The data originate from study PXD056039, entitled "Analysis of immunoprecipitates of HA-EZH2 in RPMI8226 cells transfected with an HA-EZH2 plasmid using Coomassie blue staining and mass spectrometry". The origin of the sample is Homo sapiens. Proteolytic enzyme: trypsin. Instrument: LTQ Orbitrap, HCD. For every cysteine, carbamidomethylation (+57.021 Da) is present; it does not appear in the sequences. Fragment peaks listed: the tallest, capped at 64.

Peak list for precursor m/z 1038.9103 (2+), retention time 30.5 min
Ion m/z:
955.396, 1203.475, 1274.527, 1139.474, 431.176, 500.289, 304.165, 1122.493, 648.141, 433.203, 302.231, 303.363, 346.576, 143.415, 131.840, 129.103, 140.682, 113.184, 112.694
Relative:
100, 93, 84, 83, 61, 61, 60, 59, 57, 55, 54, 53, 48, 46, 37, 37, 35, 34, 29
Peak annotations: 955.40 [y7]; 1203.48 [y9]; 1274.53 [y10]; 1139.47 [y9-CH4SO]; 431.18 [b4]; 304.17 [y2]; 433.20 [y3]
Best candidate: DSLDENEATM(+15.99)CQAYEER
Match confidence: 90%
Explained intensity: 49%
Bond coverage: 6 of 16
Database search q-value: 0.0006
Protein match: Leucine zipper putative tumor suppressor 2 (LZTS2, Q9BRK4)
Protein positions: 345-361
Species: Homo sapiens
Observed mass: 2075.806 Da